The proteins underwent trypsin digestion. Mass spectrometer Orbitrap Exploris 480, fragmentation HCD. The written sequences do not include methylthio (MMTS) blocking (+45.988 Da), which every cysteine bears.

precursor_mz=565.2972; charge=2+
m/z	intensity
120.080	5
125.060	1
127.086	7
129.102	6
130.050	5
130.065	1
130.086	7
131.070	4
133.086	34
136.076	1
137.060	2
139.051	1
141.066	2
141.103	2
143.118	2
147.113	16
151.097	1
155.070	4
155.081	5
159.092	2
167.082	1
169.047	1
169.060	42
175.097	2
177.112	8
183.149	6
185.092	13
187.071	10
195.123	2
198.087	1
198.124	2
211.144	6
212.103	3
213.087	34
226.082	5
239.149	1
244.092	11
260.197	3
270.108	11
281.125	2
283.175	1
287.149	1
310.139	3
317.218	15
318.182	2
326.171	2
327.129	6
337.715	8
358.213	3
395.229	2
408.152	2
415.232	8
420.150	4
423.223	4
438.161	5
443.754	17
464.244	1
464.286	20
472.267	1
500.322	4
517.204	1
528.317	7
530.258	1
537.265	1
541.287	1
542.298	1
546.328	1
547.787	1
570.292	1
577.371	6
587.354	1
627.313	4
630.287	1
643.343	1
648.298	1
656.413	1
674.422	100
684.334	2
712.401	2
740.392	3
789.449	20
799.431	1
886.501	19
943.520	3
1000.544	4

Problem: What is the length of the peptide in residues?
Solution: 11 residues.

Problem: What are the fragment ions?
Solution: imm(F) at 120.08, int(GP-CO) at 127.09, y1-H2O at 129.10, b1 at 130.05, y1-NH3 at 130.09, y1 at 147.11, int(GP) at 155.08, b2-H2O at 169.06, int(PL-CO) at 183.15, int(PD-CO) at 185.09, b2 at 187.07, int(PL) at 211.14, int(GGP) at 212.10, int(PD) at 213.09, b3-H2O at 226.08, b3 at 244.09, y2 at 260.20, int(GPD) at 270.11, int(PDP) at 310.14, y3 at 317.22, int(LFG) at 318.18, int(DPL) at 326.17, int(GGPD) at 327.13, y6++ at 337.72, int(PLF) at 358.21, y7++ at 395.23, int(PLFG) at 415.23, int(PDPL) at 423.22, b5-H2O at 438.16, y8++ at 443.75, y4 at 464.29, y9++ at 472.27, int(PLFGL) at 528.32, int(PDPLF) at 570.29, y5 at 577.37, int(PDPLFG) at 627.31, b7-H2O at 648.30, y6 at 674.42, y7 at 789.45, y8 at 886.50, y9 at 943.52, y10 at 1000.54

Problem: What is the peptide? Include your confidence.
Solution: [Acetyl]-SGGPDPLFGLK (99%)

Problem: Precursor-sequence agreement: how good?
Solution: The theoretical m/z is 565.2980, which gives an error of -1.5 ppm.

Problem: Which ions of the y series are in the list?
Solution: y1, y2, y3, y4, y5, y6, y7, y8, y9 and y10.

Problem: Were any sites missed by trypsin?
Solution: Zero missed sites.